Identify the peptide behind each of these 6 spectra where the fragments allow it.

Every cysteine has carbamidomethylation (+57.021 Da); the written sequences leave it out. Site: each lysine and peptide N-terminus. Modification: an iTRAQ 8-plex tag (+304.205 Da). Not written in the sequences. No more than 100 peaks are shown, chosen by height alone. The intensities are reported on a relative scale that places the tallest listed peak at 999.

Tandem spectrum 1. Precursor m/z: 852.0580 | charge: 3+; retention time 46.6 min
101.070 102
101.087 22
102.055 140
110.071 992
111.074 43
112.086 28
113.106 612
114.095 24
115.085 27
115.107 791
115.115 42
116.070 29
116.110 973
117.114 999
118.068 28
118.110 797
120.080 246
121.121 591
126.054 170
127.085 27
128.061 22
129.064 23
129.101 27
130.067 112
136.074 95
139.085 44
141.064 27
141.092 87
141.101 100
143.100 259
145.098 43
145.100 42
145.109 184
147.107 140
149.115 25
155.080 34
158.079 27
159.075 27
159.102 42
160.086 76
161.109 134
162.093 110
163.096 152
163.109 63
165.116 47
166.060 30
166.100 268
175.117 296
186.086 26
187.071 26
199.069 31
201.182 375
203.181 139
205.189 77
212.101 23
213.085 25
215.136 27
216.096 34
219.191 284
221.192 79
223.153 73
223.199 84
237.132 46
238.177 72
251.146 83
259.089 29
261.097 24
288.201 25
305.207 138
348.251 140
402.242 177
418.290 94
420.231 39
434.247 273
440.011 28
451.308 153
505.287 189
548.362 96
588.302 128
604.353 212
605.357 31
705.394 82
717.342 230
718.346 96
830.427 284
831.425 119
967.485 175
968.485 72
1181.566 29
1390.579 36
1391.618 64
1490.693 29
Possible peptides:
1) EAVTAS[Phospho]EGEDDVHLEADNIR (prob. 90%)
2) EAVT[Phospho]ASEGEDDVHLEADNIR (prob. 5%)
Localization is not certain.
Modified residues: phosphorylation on S6
Precursor mass error: -0.7 ppm
Protein's organism: Drosophila melanogaster
Observed mass: 2553.152 Da
Order not fixed by the main ion series: A5-D10, D11-V12, A16-D17
Assigned peaks (best match):
| m/z | ion |
|---|---|
| 175.117 | y1 +R |
| 288.201 | y2 +I |
| 402.242 | y3 +N |
| 588.302 | y5 +AD |
| 717.342 | y6 +E |
| 830.427 | y7 +L |
| 967.485 | y8 +H |
| 1181.566 | y10 +DV |
| 434.247 | b1 +E |
| 505.287 | b2 +A |
| 604.353 | b3 +V |
| 705.394 | b4 +T |
| 102.055 | Imm-E |
| 110.071 | Imm-H |
| 112.086 | Imm-R-NH3 |
| 305.207 | intact tag |
| 113.106 | reporter |
| 115.107 | reporter |
| 115.115 | reporter |
| 116.110 | reporter |
| 117.114 | reporter |
| 118.110 | reporter |
| 121.121 | reporter |
| 111.074 | Imm-H isotope |
| 605.357 | b3 isotope |
| 718.346 | y6 isotope |
| 831.425 | y7 isotope |
| 968.485 | y8 isotope |

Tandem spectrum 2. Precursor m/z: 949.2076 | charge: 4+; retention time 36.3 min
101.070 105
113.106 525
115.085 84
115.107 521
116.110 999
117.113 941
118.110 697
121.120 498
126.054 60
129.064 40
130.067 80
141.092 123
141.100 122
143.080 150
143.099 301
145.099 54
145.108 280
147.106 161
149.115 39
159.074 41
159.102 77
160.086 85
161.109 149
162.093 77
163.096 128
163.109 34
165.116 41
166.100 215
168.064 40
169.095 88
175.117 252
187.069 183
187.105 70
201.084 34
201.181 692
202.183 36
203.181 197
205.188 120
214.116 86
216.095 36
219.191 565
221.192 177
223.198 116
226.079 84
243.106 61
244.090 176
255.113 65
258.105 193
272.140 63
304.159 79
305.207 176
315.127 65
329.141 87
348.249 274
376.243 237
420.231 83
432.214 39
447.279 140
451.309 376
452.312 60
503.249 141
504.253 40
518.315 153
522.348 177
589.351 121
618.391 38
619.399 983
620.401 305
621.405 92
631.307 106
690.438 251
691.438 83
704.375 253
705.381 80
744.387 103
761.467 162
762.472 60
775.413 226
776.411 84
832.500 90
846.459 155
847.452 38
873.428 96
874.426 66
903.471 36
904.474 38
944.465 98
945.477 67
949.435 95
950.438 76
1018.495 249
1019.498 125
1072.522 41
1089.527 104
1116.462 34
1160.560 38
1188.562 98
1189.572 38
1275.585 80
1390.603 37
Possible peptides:
1) AAAADAAGDAADNGTS[Phospho]KDGEDAADAAAAAPAK (prob. 60%)
2) AAAADAAGDAADNGT[Phospho]SKDGEDAADAAAAAPAK (prob. 30%)
Localization is not certain.
Protein's organism: Drosophila melanogaster
Observed mass: 3792.801 Da
Assigned peaks (best match):
| m/z | ion |
|---|---|
| 451.309 | y1 +K |
| 522.348 | y2 +A |
| 619.399 | y3 +P |
| 690.438 | y4 +A |
| 761.467 | y5 +A |
| 832.500 | y6 +A |
| 376.243 | b1 +A |
| 447.279 | b2 +A |
| 518.315 | b3 +A |
| 589.351 | b4 +A |
| 704.375 | b5 +D |
| 775.413 | b6 +A |
| 846.459 | b7 +A |
| 903.471 | b8 +G |
| 1018.495 | b9 +D |
| 1089.527 | b10 +A |
| 1160.560 | b11 +A |
| 1275.585 | b12 +D |
| 348.249 | a1 |
| 214.116 | int(AAA) |
| 244.090 | int(AGD) |
| 258.105 | int(AAD) |
| 315.127 | int(DAAG) |
| 329.141 | int(AAAD) |
| 305.207 | intact tag |
| 113.106 | reporter |
| 115.107 | reporter |
| 116.110 | reporter |
| 117.113 | reporter |
| 118.110 | reporter |
| 121.120 | reporter |
| 452.312 | y1 isotope |
| 620.401 | y3 isotope |
| 621.405 | y3 2nd isotope |
| 691.438 | y4 isotope |
| 705.381 | b5 isotope |
| 762.472 | y5 isotope |
| 776.411 | b6 isotope |
| 904.474 | b8 isotope |
| 1019.498 | b9 isotope |

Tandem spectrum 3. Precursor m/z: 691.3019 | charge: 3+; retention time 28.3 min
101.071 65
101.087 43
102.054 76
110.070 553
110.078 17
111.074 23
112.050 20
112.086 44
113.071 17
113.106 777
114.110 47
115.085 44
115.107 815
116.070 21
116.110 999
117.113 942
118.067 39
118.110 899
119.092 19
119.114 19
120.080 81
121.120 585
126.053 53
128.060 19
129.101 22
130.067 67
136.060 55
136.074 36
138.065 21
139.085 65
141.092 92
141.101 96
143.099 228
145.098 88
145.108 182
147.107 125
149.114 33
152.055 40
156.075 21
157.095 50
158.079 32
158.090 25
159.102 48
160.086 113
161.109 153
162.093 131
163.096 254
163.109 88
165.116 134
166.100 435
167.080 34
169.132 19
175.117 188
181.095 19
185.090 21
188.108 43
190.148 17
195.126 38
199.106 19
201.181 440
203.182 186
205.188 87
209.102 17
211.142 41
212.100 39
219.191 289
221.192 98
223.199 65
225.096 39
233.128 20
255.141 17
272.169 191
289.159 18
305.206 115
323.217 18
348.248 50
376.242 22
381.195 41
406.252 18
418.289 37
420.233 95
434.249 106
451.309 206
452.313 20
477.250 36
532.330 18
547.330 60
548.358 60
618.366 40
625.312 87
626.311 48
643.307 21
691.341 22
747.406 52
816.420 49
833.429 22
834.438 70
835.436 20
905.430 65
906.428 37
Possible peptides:
1) ELAESHPNS[Phospho]PFHS[Phospho]R (prob. 95%)
Modified residues: phosphorylation on S9 and phosphorylation on S13
Precursor mass error: -1.4 ppm
Protein's organism: Drosophila melanogaster
Observed mass: 2070.884 Da
Order not fixed by the main ion series: H6-S13
Assigned peaks:
| m/z | ion |
|---|---|
| 175.117 | y1 +R |
| 434.249 | b1 +E |
| 547.330 | b2 +L |
| 618.366 | b3 +A |
| 747.406 | b4 +E |
| 834.438 | b5 +S |
| 158.090 | y1-NH3 |
| 381.195 | y3-H3PO4 |
| 625.312 | y5-H3PO4 |
| 816.420 | b5-H2O |
| 477.250 | b6-H2O 2+ |
| 406.252 | a1 |
| 102.054 | Imm-E |
| 110.070 | Imm-H |
| 112.086 | Imm-R-NH3 |
| 305.206 | intact tag |
| 113.106 | reporter |
| 114.110 | reporter |
| 115.107 | reporter |
| 116.110 | reporter |
| 117.113 | reporter |
| 118.110 | reporter |
| 119.114 | reporter |
| 121.120 | reporter |
| 111.074 | Imm-H isotope |
| 626.311 | y5-H3PO4 isotope |
| 835.436 | b5 isotope |

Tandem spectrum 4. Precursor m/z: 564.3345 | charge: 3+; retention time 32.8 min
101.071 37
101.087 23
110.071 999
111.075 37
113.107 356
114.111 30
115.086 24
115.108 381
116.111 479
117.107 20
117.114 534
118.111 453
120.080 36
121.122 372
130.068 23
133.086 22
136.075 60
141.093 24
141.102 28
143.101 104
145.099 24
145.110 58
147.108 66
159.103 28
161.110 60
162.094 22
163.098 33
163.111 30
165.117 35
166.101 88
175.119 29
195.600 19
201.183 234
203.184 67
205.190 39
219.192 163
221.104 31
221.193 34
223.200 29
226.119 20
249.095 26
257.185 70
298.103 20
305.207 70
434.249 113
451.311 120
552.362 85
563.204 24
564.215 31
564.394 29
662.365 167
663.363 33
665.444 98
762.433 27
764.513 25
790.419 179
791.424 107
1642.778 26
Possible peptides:
1) EIDQHVLTK (prob. 99%)
Modified residues: only the fixed ones
Precursor mass error: -3.4 ppm
Protein's organism: Drosophila melanogaster
Observed mass: 1689.982 Da
Order not fixed by the main ion series: I2-D3
Assigned peaks:
| m/z | ion |
|---|---|
| 451.311 | y1 +K |
| 552.362 | y2 +T |
| 665.444 | y3 +L |
| 764.513 | y4 +V |
| 434.249 | b1 +E |
| 662.365 | b3 +ID |
| 790.419 | b4 +Q |
| 101.071 | Imm-Q |
| 110.071 | Imm-H |
| 113.107 | reporter |
| 114.111 | reporter |
| 115.108 | reporter |
| 116.111 | reporter |
| 117.107 | reporter |
| 117.114 | reporter |
| 118.111 | reporter |
| 121.122 | reporter |
| 111.075 | Imm-H isotope |
| 663.363 | b3 isotope |
| 791.424 | b4 isotope |

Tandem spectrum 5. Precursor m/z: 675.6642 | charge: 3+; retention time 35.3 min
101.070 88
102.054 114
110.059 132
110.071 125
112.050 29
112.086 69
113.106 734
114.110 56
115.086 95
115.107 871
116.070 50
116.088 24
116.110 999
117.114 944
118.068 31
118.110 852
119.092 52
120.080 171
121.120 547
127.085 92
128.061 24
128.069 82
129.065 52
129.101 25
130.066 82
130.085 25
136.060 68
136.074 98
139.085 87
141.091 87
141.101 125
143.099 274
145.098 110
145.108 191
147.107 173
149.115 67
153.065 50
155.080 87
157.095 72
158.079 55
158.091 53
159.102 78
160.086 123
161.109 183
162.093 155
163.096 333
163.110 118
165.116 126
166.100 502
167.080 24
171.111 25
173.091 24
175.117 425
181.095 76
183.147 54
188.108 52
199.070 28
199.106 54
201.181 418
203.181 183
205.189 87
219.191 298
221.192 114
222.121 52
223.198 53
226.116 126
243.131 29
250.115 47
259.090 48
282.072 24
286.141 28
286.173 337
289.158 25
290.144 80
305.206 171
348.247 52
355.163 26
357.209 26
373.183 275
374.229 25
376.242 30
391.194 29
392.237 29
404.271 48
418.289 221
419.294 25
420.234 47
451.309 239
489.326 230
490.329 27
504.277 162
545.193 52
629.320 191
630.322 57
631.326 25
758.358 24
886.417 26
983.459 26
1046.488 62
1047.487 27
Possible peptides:
1) IAPTS[Phospho]STPQEPIEDR (prob. 25%)
2) IAPTSST[Phospho]PQEPIEDR (prob. 25%)
3) IAPT[Phospho]SSTPQEPIEDR (prob. 25%)
4) IAPTSS[Phospho]TPQEPIEDR (prob. 10%)
Localization is not certain.
Observed mass: 2023.971 Da
Assigned peaks (best match):
| m/z | ion |
|---|---|
| 175.117 | y1 +R |
| 290.144 | y2 +D |
| 629.320 | y5 +PIE |
| 758.358 | y6 +E |
| 886.417 | y7 +Q |
| 983.459 | y8 +P |
| 418.289 | b1 +I |
| 489.326 | b2 +A |
| 158.091 | y1-NH3 |
| 101.070 | Imm-Q |
| 102.054 | Imm-E |
| 112.086 | Imm-R-NH3 |
| 113.106 | reporter |
| 114.110 | reporter |
| 115.107 | reporter |
| 116.110 | reporter |
| 117.114 | reporter |
| 118.110 | reporter |
| 121.120 | reporter |
| 419.294 | b1 isotope |
| 490.329 | b2 isotope |
| 630.322 | y5 isotope |
| 631.326 | y5 2nd isotope |

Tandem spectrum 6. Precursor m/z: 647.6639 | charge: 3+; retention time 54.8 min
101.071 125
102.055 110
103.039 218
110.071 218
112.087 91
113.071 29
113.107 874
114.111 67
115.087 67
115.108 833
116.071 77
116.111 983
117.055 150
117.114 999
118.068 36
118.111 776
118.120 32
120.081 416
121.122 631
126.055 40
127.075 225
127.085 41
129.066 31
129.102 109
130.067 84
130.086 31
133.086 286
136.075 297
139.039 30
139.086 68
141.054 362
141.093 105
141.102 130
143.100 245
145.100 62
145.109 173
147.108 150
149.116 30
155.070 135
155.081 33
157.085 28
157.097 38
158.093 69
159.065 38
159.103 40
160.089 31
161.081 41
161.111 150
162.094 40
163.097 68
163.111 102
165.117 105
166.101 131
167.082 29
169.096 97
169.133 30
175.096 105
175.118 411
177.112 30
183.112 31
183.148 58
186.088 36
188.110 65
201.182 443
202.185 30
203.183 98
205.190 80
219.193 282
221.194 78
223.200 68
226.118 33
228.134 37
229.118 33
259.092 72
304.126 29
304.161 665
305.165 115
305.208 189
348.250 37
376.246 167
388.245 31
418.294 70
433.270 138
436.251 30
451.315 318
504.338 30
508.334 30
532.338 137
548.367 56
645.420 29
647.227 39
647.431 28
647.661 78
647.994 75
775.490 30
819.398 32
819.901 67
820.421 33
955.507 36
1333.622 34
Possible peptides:
1) AGVLGQMEEFRDER (prob. 90%)
Modified residues: only the fixed ones
Precursor mass error: -1.5 ppm
Observed mass: 1939.970 Da
Order not fixed by the main ion series: G5-D12
Assigned peaks:
| m/z | ion |
|---|---|
| 175.118 | y1 +R |
| 304.161 | y2 +E |
| 376.246 | b1 +A |
| 433.270 | b2 +G |
| 532.338 | b3 +V |
| 645.420 | b4 +L |
| 158.093 | y1-NH3 |
| 348.250 | a1 |
| 504.338 | a3 |
| 647.661 | prec 3+ |
| 101.071 | Imm-Q |
| 102.055 | Imm-E |
| 112.087 | Imm-R-NH3 |
| 113.107 | reporter |
| 114.111 | reporter |
| 115.108 | reporter |
| 116.111 | reporter |
| 117.114 | reporter |
| 118.111 | reporter |
| 118.120 | reporter |
| 121.122 | reporter |
| 305.165 | y2 isotope |
| 647.994 | prec 3+ isotope |

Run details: Derived from Drosophila melanogaster. Male reproductive systems (testis, accessory gland, ejaculatory duct and bulb) dissected; proteins extracted, digested, iTRAQ-labelled, phosphopeptides enriched with TiO2; LC-MS/MS on Q Exactive HF. Conditions of this sample: material: male reproductive system (testis, accessory gland, ejaculatory duct, ejaculatory bulb); extract: TiO2 phosphopeptide enrichment; mixed conditions: Wolbachia wMel-infected and uninfected males, 3 replicates each. Digestion of the proteins employed trypsin. The fragmentation method was HCD, and the measurements were made on Q Exactive HF.